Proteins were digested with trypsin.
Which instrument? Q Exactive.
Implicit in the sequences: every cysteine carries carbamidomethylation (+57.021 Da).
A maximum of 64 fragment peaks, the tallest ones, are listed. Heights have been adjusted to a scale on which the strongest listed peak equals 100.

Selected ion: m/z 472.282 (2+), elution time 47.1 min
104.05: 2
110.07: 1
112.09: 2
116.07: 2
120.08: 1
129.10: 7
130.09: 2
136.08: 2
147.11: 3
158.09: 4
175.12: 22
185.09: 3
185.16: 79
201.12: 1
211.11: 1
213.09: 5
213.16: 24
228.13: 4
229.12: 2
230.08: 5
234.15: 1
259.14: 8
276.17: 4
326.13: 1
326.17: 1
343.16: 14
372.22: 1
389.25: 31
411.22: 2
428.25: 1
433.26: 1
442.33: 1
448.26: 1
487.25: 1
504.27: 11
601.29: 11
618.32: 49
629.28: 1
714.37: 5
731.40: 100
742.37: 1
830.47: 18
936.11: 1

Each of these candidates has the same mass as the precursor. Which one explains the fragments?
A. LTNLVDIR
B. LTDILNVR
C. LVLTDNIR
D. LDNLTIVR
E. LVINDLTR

The answer is E. Count of matched b and y ions: 2 for A, 2 for B, 6 for C, 4 for D and 8 for E.

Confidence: very high
Ions assigned:
m/z 731.40: y6
m/z 185.16: a2
m/z 618.32: y5
m/z 389.25: y3
m/z 213.16: b2
m/z 175.12: y1
m/z 830.47: y7
m/z 343.16: int IND
m/z 601.29: y5-17
m/z 504.27: y4
m/z 259.14: y2-17
m/z 714.37: y6-17
m/z 230.08: int ND
m/z 276.17: y2
m/z 228.13: int IN
m/z 158.09: y1-17
m/z 229.12: int DL
m/z 112.09: Imm-R-17
m/z 372.22: y3-17
m/z 201.12: int DL-28
m/z 487.25: y4-17